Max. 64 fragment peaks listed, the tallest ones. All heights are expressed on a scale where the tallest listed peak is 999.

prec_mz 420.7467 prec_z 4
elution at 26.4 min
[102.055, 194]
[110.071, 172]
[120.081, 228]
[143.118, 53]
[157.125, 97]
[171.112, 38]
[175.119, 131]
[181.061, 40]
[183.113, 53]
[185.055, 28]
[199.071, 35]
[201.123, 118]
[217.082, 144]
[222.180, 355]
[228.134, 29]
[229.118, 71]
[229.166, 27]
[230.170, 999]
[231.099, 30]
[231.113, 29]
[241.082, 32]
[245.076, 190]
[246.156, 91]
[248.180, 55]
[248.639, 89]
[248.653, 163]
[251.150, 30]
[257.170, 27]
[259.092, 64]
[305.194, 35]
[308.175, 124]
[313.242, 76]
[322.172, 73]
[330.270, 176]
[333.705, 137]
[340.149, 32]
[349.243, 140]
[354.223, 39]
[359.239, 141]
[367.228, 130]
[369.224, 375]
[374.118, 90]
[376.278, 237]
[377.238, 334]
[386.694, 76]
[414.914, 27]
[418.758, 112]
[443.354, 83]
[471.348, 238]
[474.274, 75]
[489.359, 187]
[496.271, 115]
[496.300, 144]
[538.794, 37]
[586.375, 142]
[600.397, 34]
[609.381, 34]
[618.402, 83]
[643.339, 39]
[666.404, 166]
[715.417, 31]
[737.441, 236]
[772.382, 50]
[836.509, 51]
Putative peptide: K[TMT6plex]LDEEVAGLHLAR - 99%
Calculated mass: 1678.9569 Da
Precursor error: +0.5 ppm
Matched intensity: 53%
Bond coverage: 11 of 12
Protein: Adenosylhomocysteinase (ahcY, A0A6P1ZNC1)
Location: 434-446
Species: Oceanidesulfovibrio marinus
Measured neutral mass: 1678.958 Da
Peak identities:
[102.055, 194] = Imm-E
[110.071, 172] = Imm-H
[120.081, 228] = unassigned
[143.118, 53] = unassigned
[157.125, 97] = unassigned
[171.112, 38] = unassigned
[175.119, 131] = y1
[181.061, 40] = unassigned
[183.113, 53] = unassigned
[185.055, 28] = unassigned
[199.071, 35] = unassigned
[201.123, 118] = unassigned
[217.082, 144] = unassigned
[222.180, 355] = unassigned
[228.134, 29] = internal-VAG
[229.118, 71] = unassigned
[229.166, 27] = unassigned
[230.170, 999] = tag ion
[231.099, 30] = unassigned
[231.113, 29] = unassigned
[241.082, 32] = unassigned
[245.076, 190] = unassigned
[246.156, 91] = y2
[248.180, 55] = unassigned
[248.639, 89] = unassigned
[248.653, 163] = y4++
[251.150, 30] = unassigned
[257.170, 27] = unassigned
[259.092, 64] = unassigned
[305.194, 35] = y5++
[308.175, 124] = unassigned
[313.242, 76] = unassigned
[322.172, 73] = unassigned
[330.270, 176] = a1
[333.705, 137] = y6++
[340.149, 32] = unassigned
[349.243, 140] = unassigned
[354.223, 39] = unassigned
[359.239, 141] = y3
[367.228, 130] = unassigned
[369.224, 375] = y7++
[374.118, 90] = internal-DEE
[376.278, 237] = unassigned
[377.238, 334] = unassigned
[386.694, 76] = unassigned
[414.914, 27] = unassigned
[418.758, 112] = y8++
[443.354, 83] = a2
[471.348, 238] = b2
[474.274, 75] = y9-H2O++
[489.359, 187] = unassigned
[496.271, 115] = unassigned
[496.300, 144] = y4
[538.794, 37] = y10-H2O++
[586.375, 142] = b3
[600.397, 34] = unassigned
[609.381, 34] = y5
[618.402, 83] = unassigned
[643.339, 39] = unassigned
[666.404, 166] = y6
[715.417, 31] = b4
[737.441, 236] = y7
[772.382, 50] = unassigned
[836.509, 51] = y8

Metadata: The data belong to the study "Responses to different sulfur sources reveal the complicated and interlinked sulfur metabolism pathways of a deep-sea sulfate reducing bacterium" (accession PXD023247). Sample species: Oceanidesulfovibrio marinus. Experimental condition: run type: fraction series; strain: CS1; material: cells. Peptides were generated by digestion with trypsin. The spectra come from Q Exactive Plus, and fragmentation was by HCD.